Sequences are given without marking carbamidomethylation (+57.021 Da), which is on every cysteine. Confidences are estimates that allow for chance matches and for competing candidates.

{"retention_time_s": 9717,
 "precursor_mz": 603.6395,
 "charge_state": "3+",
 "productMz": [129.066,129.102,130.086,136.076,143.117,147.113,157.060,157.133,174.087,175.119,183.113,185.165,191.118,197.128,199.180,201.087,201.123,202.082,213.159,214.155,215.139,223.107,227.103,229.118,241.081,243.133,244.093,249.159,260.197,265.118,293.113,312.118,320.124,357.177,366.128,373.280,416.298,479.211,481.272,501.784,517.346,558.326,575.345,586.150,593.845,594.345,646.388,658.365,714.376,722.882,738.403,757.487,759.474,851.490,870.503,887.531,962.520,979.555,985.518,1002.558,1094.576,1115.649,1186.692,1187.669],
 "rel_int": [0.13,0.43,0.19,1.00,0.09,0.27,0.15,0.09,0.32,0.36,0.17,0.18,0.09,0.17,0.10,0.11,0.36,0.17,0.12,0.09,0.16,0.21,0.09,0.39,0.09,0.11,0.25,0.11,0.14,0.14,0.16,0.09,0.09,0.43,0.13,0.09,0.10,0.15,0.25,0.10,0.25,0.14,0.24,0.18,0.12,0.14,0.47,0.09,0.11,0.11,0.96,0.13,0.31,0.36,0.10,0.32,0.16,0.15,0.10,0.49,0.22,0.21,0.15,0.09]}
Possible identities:
#1 NSYEEALDQLETLKR (prob. 0.50)
#2 NSYEEALDQLETIKR (prob. 0.50)
Neutral mass: 1807.897 Da
Peak identities (best match): immonium Y at 136.076 | a2 at 174.087 | y1 at 175.119 | b2 at 202.082 | LDQ internal at 357.177 | y3 at 416.298 | y8 2+ at 501.784 | y4 at 517.346 | y9 2+ at 558.326 | y10 2+ at 593.845 | y10 2+ isotope at 594.345 | y5 at 646.388 | y11 2+ at 658.365 | y12-NH3 2+ at 714.376 | y12 2+ at 722.882 | y6 at 759.474 | y7-NH3 at 870.503 | y7 at 887.531 | y8 at 1002.558 | y9 at 1115.649

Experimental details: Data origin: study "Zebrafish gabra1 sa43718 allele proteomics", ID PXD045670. Sample species: Danio rerio. TCA precipitation, PreOmics iST tryptic digestion, C18 nanoLC (180 min gradient), Q Exactive Plus DDA top10 positive mode, label-free spectral counts. Experimental condition: material: whole brain homogenate. The digesting enzyme was trypsin.